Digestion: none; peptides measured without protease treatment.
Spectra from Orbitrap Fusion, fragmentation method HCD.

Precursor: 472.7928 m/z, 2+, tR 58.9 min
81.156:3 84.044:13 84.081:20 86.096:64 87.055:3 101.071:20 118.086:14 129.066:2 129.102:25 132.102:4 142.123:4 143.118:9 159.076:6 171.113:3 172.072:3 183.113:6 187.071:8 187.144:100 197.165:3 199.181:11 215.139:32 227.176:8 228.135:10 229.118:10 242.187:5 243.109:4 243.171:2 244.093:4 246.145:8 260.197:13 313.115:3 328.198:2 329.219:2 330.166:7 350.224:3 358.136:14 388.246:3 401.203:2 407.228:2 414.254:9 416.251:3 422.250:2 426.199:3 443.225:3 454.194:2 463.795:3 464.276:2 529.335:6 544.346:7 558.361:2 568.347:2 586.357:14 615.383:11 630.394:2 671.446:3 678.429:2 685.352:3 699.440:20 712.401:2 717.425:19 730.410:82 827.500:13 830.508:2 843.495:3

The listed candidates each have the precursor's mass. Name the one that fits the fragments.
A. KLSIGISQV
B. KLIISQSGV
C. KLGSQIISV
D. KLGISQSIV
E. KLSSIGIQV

The peptide is KLSSIGIQV (E).

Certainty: 0.99
Labelled peaks: {"immonium Q-NH3": 84.044, "immonium K-NH3": 84.081, "immonium L/I": 86.096, "immonium Q": 101.071, "y1": 118.086, "y2-H2O": 228.135, "y2-NH3": 229.118, "b2": 242.187, "y2": 246.145, "b3": 329.219, "b7++": 350.224, "b8++": 414.254, "b4": 416.251, "precursor-NH3++": 464.276, "b5": 529.335, "a6": 558.361, "b6-H2O": 568.347, "b6": 586.357, "a7": 671.446, "b7": 699.440, "b8": 827.500}
Likely interfering peptide: TLDAGNIKL (2+), giving y1 132.102, b2 215.139, y2 260.197, b3 330.166, b4 401.203, y5 544.346, y6 615.383, b7 685.352, y7 730.410, y8 843.495